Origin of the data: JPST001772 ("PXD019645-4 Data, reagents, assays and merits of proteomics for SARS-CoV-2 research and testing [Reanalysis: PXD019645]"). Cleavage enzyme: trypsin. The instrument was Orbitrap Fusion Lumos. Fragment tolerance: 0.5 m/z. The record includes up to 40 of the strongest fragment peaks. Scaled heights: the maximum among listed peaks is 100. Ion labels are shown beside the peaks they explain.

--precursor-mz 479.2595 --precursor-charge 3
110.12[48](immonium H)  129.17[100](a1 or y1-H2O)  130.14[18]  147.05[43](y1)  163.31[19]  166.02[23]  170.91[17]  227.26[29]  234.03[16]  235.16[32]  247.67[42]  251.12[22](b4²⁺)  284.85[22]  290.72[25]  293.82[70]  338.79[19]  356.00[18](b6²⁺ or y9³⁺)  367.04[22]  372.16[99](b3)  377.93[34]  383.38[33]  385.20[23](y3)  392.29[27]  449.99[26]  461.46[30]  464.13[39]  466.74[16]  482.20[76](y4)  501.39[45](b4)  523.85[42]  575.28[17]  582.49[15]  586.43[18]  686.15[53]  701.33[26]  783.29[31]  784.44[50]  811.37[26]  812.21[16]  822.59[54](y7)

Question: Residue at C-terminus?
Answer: Lysine (K).

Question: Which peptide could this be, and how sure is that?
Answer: RKSELPQDPHTK
P(correct): 99%

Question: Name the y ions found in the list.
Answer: y1, y3, y4 and y7.

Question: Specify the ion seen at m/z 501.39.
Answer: m/z 501.39 corresponds to b4, i.e. the first 4 residues (RKSE), charge 1+.

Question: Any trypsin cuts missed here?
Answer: Missed after R1 and K2; count 2.

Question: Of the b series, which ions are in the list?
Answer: b3 and b4.